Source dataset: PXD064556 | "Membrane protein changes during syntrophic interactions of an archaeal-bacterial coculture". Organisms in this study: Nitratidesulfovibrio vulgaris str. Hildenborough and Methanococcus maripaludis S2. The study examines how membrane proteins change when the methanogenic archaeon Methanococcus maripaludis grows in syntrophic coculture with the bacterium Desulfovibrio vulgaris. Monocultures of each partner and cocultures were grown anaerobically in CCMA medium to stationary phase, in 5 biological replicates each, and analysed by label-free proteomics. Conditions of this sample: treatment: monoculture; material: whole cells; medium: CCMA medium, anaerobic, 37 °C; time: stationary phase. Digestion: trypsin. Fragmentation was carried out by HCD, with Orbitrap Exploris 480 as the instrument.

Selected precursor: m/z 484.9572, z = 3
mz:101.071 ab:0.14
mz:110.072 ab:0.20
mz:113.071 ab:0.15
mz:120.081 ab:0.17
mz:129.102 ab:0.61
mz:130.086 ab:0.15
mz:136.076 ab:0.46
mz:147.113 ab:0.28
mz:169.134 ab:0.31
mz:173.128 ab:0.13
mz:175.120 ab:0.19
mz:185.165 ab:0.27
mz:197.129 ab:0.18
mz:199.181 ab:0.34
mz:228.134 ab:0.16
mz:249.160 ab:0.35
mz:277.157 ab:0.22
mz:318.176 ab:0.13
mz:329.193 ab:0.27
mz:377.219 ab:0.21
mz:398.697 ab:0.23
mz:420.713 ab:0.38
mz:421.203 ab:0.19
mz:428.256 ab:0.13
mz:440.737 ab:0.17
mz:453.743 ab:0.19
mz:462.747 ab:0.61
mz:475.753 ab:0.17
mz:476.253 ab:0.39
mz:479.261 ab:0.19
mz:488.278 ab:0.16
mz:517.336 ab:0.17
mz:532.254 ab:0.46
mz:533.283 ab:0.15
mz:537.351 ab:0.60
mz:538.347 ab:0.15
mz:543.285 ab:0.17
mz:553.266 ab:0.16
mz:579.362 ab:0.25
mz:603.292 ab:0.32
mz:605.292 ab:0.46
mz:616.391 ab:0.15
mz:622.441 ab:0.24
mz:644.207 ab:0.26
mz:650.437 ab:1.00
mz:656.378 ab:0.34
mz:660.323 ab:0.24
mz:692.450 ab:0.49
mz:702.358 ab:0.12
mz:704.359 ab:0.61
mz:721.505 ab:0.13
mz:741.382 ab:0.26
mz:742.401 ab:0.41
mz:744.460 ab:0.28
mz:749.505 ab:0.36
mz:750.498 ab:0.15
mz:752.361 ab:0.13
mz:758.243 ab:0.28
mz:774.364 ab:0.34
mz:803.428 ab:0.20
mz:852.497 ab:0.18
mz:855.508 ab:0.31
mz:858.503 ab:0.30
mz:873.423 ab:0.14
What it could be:
1) AVRPLIVVENGASK [highly likely, 90%]
Chemical formula: C64H113N19O19
Precursor mass error: +2.6 ppm
Share of listed intensity explained: 27%
Protein match: DNA-directed RNA polymerase subunit beta (rpoB1, Q6LXI9)
Position in protein: 60-73
Measured neutral mass: 1451.850 Da
Labelled peaks:
ion	m/z
y1-H2O	129.102
y1-NH3	130.086
y1	147.113
y12(3+)	428.256
b5	537.351
y6	605.292
a6	622.441
b6	650.437
y7	704.359
b7	749.505
y8	803.428